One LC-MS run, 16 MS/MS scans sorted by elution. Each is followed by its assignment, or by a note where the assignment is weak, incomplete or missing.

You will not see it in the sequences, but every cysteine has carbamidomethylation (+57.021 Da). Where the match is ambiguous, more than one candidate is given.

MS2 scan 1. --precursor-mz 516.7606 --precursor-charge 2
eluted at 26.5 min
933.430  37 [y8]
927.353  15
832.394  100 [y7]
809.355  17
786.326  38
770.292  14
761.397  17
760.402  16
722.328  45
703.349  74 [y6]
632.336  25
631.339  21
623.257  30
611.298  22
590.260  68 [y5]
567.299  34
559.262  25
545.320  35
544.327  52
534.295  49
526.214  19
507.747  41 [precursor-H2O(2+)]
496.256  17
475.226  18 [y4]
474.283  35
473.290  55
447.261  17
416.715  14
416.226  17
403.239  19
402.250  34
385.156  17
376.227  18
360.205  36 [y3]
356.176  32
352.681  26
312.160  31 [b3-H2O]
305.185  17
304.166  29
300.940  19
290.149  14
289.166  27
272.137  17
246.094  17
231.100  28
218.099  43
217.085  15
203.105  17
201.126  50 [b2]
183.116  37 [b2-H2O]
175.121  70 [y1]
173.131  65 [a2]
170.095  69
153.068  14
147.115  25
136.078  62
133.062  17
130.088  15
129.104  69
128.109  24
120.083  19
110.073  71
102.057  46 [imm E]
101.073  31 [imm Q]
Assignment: VTEIDN[Deamidated]QGR
Reliability: 0.98
Chemical formula: C41H69N13O18; Monoisotopic mass: 1031.4884 Da; Bond coverage: 7 of 8; Neutral mass: 1031.507 Da; Residues the ladder does not order: Q7-G8

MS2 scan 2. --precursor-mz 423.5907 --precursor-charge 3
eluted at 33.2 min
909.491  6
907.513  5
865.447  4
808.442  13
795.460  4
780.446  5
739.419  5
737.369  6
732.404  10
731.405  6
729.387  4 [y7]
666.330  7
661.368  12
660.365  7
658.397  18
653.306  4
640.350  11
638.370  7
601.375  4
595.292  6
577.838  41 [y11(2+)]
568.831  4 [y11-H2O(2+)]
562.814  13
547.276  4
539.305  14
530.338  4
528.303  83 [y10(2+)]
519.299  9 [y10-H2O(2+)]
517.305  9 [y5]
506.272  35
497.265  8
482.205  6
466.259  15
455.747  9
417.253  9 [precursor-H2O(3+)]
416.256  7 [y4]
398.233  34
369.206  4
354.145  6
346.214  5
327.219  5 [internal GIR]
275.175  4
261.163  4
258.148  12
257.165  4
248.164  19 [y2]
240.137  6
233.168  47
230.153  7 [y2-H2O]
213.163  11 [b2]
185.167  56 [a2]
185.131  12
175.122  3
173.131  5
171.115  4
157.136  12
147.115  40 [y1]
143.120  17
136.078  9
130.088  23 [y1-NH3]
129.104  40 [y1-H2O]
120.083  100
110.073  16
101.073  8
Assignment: IVGIRPDTPATK selected as M+1
Reliability: 0.99
Chemical formula: C56H98N16O17; Monoisotopic mass: 1266.7296 Da; Bond coverage: 7 of 11; Species: Carnobacterium maltaromaticum; Neutral mass: 1267.750 Da (M+1 peak); Residues the ladder does not order: G3-R5, P6-D7, P9-A10

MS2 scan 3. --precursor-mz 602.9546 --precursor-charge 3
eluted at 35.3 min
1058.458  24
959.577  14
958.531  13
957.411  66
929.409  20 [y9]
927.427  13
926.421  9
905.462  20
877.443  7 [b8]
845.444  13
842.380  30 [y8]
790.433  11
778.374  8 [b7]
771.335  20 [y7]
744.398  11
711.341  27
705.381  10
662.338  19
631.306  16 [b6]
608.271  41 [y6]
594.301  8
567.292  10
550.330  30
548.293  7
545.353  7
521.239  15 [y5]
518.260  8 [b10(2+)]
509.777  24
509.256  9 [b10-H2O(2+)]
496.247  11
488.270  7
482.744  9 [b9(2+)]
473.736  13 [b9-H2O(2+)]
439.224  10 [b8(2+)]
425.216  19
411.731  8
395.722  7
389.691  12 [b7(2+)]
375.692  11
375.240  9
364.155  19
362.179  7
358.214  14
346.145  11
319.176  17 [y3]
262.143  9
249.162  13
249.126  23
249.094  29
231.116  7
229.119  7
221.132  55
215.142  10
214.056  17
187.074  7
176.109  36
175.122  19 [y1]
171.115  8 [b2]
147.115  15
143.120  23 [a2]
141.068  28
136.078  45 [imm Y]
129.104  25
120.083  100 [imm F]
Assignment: GLADHHFVSAYSSDSGR selected as M+1
Reliability: 0.99
Chemical formula: C77H112N24O27; Monoisotopic mass: 1804.8129 Da; Bond coverage: 10 of 16; Species: Carnobacterium maltaromaticum; Neutral mass: 1805.842 Da (M+1 peak); Residues the ladder does not order: G1-L2, A3-H6, S13-D14, S15-G16

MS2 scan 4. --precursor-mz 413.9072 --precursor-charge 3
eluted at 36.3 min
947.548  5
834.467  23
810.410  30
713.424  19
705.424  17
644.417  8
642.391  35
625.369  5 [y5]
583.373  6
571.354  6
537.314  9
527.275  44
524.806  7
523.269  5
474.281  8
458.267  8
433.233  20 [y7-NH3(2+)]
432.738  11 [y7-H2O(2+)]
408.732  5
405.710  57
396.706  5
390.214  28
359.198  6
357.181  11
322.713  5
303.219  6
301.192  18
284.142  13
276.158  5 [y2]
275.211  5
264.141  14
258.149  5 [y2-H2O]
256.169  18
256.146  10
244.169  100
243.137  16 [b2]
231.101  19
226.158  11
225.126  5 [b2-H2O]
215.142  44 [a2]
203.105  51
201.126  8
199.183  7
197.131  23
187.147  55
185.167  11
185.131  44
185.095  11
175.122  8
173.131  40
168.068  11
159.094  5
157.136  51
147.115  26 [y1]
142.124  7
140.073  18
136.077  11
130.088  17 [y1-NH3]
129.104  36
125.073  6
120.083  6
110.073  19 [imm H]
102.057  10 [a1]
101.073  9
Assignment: ELIQEHVIEK selected as M+2
Reliability: 0.45
Runners-up: something unlisted - 0.55
Neutral mass: 1238.700 Da (M+2 peak)

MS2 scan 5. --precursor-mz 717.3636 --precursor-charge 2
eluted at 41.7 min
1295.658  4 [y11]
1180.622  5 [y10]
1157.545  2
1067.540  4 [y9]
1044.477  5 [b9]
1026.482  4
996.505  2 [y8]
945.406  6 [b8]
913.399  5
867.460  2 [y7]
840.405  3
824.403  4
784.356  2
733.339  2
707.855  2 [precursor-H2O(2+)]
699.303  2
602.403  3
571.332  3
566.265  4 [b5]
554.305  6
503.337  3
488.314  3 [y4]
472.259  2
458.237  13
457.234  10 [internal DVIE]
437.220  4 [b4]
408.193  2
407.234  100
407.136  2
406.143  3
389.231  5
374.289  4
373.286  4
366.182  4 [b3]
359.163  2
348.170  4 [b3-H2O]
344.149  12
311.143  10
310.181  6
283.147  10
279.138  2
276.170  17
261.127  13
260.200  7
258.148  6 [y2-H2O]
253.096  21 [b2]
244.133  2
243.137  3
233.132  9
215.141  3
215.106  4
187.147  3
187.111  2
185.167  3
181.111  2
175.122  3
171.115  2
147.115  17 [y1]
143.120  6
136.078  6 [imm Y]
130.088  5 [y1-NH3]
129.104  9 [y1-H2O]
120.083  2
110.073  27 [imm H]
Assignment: HDLAETYDVIEK selected as M+1
Reliability: 0.99
Chemical formula: C63H97N15O23; Monoisotopic mass: 1431.6882 Da; Bond coverage: 8 of 11; Species: Carnobacterium maltaromaticum; Neutral mass: 1432.713 Da (M+1 peak); Residues the ladder does not order: T6-D8, I10-E11

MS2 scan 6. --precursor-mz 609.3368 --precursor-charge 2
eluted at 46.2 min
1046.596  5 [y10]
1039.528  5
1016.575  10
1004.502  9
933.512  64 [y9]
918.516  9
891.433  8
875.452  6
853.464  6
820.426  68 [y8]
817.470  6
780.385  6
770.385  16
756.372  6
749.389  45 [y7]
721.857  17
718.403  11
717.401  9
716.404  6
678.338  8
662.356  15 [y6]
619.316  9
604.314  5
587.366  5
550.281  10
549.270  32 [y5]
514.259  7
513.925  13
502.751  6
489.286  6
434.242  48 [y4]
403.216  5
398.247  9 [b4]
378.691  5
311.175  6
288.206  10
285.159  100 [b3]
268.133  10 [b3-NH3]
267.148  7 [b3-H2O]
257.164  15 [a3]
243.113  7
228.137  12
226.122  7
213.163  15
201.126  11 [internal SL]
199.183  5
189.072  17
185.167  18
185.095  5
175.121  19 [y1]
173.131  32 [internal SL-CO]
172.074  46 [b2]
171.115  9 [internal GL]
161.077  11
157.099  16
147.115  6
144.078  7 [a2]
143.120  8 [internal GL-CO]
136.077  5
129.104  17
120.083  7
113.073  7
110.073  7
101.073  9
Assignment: NGLLASLN[Deamidated]STAR
Reliability: 0.99
Chemical formula: C50H88N16O19; Monoisotopic mass: 1216.6412 Da; Bond coverage: 8 of 11; Neutral mass: 1216.659 Da; Residues the ladder does not order: N1-G2, S9-A11

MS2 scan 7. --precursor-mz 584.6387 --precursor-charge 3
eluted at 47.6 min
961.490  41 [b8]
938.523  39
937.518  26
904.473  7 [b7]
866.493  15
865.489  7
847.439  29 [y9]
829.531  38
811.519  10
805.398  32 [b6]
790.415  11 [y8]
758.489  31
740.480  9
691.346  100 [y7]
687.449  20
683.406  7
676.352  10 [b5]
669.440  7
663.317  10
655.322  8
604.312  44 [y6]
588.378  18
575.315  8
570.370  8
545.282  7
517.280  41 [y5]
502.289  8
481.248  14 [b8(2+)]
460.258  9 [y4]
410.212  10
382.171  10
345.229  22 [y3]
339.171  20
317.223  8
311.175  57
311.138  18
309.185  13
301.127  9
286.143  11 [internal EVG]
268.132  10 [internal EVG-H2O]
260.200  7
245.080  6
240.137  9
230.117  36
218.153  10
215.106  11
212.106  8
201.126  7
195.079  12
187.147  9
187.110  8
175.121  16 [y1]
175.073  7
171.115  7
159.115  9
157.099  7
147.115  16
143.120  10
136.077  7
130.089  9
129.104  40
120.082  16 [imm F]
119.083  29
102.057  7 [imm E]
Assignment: KWFVDEVGVSSGDAVR selected as M+1
Reliability: 0.99
Chemical formula: C78H119N21O25; Monoisotopic mass: 1749.8686 Da; Bond coverage: 10 of 15; Species: Carnobacterium maltaromaticum; Neutral mass: 1750.894 Da (M+1 peak); Residues the ladder does not order: K1-D5, A14-V15

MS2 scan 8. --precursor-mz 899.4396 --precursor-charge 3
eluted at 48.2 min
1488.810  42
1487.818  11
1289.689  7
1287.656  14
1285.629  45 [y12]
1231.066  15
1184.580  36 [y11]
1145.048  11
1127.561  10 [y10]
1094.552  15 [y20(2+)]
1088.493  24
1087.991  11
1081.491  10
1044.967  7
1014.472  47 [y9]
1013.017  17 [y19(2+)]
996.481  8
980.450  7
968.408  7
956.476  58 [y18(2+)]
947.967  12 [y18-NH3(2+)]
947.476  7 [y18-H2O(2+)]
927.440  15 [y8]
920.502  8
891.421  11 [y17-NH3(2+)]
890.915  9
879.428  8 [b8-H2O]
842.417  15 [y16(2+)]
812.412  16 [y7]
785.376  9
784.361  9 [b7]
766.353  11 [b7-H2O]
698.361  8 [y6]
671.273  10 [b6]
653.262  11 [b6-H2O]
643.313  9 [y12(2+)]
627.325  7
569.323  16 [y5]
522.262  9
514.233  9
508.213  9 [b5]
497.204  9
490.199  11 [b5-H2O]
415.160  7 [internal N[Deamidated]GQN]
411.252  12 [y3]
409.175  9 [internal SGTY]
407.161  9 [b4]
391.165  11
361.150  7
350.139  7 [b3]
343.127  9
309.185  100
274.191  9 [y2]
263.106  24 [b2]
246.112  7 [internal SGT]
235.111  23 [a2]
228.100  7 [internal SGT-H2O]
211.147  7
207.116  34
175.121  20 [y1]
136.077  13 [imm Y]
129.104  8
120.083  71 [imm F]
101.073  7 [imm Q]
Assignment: FDSGTYILN[Deamidated]GQNVTGLSDNESAHVR selected as M+1
Reliability: 0.90
Chemical formula: C114H175N33O43; Monoisotopic mass: 2694.2522 Da; Bond coverage: 18 of 24; Species: Carnobacterium maltaromaticum; Neutral mass: 2695.297 Da (M+1 peak); Residues the ladder does not order: F1-D2, L8-N9, G10-V13, S21-A22

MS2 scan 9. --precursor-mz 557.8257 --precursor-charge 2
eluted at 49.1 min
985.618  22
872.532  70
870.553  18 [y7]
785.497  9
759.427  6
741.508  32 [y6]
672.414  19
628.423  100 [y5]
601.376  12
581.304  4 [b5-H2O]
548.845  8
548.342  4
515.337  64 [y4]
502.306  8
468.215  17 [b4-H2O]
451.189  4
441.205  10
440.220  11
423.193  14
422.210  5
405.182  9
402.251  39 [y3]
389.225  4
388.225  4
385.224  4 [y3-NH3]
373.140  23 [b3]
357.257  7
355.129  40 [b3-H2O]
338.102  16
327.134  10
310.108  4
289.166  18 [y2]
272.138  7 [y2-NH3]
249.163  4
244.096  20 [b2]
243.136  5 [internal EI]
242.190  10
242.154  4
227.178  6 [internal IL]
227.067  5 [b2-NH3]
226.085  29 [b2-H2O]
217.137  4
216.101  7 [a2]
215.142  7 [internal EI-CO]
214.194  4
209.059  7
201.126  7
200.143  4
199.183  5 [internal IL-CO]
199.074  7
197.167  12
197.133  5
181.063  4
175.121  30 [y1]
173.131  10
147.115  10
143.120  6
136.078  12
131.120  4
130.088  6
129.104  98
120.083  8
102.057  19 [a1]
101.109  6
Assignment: ENEILLLNR selected as M+1
Reliability: 0.99
Chemical formula: C48H84N14O16; Monoisotopic mass: 1112.6190 Da; Bond coverage: 7 of 8; Species: Carnobacterium maltaromaticum; Neutral mass: 1113.637 Da (M+1 peak); Residues the ladder does not order: E1-N2

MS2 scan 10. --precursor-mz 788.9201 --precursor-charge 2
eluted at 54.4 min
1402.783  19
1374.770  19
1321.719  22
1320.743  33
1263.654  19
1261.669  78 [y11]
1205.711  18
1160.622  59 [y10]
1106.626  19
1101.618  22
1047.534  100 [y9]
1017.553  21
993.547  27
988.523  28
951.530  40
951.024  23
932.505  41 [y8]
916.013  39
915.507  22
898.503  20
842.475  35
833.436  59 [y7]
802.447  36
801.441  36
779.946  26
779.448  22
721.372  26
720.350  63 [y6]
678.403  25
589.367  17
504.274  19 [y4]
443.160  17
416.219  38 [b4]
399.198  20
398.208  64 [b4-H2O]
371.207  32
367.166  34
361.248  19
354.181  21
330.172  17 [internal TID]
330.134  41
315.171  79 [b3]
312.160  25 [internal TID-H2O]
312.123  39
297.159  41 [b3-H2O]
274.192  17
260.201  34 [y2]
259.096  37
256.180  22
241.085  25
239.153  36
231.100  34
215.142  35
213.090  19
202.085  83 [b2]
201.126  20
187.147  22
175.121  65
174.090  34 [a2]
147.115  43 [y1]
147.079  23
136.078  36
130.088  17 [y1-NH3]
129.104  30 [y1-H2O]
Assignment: NSLTIDVLSEEDLK selected as M+1
Reliability: 0.99
Chemical formula: C67H114N16O27; Monoisotopic mass: 1574.8039 Da; Bond coverage: 10 of 13; Species: Carnobacterium maltaromaticum; Neutral mass: 1575.826 Da (M+1 peak); Residues the ladder does not order: N1-S2, S9-E10, E11-D12

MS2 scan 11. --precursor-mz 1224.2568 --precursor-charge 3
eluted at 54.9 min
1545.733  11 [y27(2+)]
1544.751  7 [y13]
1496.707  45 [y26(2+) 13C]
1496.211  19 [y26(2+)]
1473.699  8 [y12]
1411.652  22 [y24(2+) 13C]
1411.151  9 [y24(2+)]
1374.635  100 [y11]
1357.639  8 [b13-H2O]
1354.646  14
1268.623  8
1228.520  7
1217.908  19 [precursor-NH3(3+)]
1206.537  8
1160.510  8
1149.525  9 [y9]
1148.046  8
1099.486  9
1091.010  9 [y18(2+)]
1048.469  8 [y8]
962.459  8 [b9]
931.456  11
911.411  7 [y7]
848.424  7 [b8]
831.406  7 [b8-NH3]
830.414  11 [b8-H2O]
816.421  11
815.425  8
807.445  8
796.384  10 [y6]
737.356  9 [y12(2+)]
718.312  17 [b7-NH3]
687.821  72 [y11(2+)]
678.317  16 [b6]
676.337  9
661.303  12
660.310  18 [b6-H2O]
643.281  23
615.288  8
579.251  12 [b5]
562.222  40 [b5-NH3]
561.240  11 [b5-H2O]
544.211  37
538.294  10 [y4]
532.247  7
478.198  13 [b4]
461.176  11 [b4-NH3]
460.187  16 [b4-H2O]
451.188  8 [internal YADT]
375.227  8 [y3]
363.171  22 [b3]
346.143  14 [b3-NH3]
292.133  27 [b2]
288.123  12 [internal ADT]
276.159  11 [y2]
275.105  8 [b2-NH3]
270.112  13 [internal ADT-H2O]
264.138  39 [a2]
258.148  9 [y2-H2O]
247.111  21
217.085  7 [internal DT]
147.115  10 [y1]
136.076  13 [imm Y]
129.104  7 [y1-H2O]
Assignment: QYADTVGLNGDQLLEQYTDAVPQTHDEEYVEK selected as M+2
Reliability: 0.50
Runners-up: QYADTVGLNGDQLLEQ[Deamidated]YTDAVPQTHDEEYVEK selected as M+1 - 0.20; QYADTVGLN[Deamidated]GDQLLEQYTDAVPQTHDEEYVEK selected as M+1 - 0.15; QYADTVGLNGDQ[Deamidated]LLEQYTDAVPQTHDEEYVEK selected as M+1 - 0.10
Deamidation and a 13C precursor both add about 1 Da.
Species: Carnobacterium maltaromaticum; Neutral mass: 3669.749 Da (M+2 peak)

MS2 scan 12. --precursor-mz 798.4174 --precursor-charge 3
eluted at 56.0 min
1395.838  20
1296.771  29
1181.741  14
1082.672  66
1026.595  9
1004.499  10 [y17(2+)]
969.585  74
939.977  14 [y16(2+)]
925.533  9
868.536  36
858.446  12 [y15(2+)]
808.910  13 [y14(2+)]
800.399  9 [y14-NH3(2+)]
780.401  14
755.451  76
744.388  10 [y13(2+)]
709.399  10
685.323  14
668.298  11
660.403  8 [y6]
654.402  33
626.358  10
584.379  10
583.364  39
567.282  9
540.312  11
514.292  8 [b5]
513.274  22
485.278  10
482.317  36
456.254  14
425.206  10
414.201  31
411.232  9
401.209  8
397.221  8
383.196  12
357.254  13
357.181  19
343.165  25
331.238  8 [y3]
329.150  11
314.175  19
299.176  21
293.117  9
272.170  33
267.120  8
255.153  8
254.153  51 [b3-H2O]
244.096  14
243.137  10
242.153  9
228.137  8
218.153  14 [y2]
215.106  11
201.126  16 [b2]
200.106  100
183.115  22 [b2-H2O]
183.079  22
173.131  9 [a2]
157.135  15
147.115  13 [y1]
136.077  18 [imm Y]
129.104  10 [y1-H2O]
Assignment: LSAIEYVENGYDIQHSLEIAK selected as M+1
Reliability: 0.99
Chemical formula: C107H166N26O36; Monoisotopic mass: 2391.1958 Da; Bond coverage: 10 of 20; Species: Carnobacterium maltaromaticum; Neutral mass: 2392.230 Da (M+1 peak); Residues the ladder does not order: L1-S2, A3-I4, N9-H15, S16-E18

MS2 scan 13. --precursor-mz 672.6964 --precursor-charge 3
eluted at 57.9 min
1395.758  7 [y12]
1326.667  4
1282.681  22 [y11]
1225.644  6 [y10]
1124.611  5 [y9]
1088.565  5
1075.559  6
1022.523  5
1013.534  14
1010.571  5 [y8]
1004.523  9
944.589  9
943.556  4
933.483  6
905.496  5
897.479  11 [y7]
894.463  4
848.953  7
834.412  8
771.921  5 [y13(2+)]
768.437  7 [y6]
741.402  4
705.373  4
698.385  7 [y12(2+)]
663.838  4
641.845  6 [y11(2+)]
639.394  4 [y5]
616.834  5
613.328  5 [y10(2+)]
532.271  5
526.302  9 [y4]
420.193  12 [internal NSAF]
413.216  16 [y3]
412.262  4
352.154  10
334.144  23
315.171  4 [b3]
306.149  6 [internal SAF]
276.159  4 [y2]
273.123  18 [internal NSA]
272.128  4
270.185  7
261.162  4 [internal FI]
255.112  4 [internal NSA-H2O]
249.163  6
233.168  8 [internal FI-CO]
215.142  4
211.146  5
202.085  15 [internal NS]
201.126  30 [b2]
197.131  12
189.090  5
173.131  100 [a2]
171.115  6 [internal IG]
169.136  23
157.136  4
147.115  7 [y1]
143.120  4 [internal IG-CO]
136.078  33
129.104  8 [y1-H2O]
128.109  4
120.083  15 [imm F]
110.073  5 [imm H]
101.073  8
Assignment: TVNSAFIGTNLEEILHEK selected as M+1
Reliability: 0.99
Chemical formula: C89H143N23O30; Monoisotopic mass: 2014.0371 Da; Bond coverage: 15 of 17; Species: Carnobacterium maltaromaticum; Neutral mass: 2015.067 Da (M+1 peak); Residues the ladder does not order: T1-V2, S4-A5

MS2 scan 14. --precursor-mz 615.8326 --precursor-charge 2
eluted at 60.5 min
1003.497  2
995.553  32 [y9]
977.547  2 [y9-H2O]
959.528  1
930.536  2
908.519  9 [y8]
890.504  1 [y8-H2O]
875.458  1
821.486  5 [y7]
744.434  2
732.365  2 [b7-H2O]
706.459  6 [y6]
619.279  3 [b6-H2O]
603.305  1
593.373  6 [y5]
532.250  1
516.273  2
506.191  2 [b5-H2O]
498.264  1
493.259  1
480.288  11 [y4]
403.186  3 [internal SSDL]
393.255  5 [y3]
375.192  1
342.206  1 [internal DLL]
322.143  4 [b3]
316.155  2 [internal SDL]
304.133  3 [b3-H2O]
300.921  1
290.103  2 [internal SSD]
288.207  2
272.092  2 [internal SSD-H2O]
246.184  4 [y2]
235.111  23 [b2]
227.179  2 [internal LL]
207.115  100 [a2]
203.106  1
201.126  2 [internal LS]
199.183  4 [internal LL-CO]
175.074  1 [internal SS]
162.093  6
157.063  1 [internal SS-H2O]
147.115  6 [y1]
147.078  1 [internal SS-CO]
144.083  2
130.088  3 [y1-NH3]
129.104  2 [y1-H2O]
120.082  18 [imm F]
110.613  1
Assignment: SFSSDLLSFVK selected as M+1
Reliability: 0.99
Chemical formula: C57H88N12O18; Monoisotopic mass: 1228.6340 Da; Bond coverage: 9 of 10; Species: Carnobacterium maltaromaticum; Neutral mass: 1229.651 Da (M+1 peak); Residues the ladder does not order: S1-F2

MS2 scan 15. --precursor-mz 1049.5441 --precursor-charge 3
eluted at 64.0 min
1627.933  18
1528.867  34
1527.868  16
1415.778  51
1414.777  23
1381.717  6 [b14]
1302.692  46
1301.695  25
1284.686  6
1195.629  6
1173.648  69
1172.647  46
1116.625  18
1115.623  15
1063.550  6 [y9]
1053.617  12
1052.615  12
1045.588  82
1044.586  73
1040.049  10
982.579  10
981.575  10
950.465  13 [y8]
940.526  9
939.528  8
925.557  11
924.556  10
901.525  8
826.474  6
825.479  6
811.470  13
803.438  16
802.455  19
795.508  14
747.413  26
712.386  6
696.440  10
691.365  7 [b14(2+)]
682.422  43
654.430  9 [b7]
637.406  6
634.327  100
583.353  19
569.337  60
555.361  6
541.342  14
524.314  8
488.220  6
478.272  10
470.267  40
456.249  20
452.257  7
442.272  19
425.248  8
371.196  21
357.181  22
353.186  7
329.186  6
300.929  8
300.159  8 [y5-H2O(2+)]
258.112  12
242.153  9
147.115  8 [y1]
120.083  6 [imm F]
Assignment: VGIILASHGEFAEGILQ[Deamidated]SGAMIFGEQENVK selected as M+1
Reliability: 0.35
Runners-up: VGIILASHGEFAEGILQSGAMIFGEQENVK selected as M+2 - 0.20; something unlisted - 0.45
Deamidation and a 13C precursor both add about 1 Da.
Neutral mass: 3145.610 Da (M+1 peak)

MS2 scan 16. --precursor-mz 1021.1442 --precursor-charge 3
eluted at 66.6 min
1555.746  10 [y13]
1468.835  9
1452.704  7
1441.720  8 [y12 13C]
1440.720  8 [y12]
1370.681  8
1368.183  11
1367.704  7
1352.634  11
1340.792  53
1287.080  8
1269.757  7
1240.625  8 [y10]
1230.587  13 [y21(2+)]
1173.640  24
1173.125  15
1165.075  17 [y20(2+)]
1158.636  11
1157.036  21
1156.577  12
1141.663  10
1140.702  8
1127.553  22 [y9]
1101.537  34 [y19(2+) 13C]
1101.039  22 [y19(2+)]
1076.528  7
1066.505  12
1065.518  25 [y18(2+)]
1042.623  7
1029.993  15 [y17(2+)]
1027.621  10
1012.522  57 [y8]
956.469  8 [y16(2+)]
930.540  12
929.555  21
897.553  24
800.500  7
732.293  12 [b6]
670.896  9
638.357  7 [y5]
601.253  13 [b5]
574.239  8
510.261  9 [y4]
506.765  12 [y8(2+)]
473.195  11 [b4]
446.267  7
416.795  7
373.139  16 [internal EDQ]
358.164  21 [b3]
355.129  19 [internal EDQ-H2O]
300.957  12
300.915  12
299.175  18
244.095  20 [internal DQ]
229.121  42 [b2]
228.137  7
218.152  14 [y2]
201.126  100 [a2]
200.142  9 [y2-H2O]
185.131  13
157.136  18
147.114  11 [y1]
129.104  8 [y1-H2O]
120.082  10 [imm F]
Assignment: DIEDQMQAAFDQLDAEIDPNYKYEAK selected as M+1
Reliability: 0.99
Chemical formula: C133H198N32O49S; Monoisotopic mass: 3059.3706 Da; Bond coverage: 18 of 25; Species: Carnobacterium maltaromaticum; Neutral mass: 3060.411 Da (M+1 peak); Residues the ladder does not order: D1-I2, D11-L13, A15-E16, P19-Y21, Y23-E24

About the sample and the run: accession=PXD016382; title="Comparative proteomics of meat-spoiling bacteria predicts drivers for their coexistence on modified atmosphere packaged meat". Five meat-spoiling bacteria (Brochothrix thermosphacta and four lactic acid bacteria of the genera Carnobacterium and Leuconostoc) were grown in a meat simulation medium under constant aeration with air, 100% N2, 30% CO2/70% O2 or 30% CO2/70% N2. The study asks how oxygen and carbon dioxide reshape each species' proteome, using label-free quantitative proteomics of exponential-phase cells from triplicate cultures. Recorded for this sample: material: bacterial cells; medium: meat simulation medium; time: exponential growth phase. The peptides come from proteins digested with trypsin. Tandem mass spectra were obtained on Q Exactive HF-X by means of HCD fragmentation.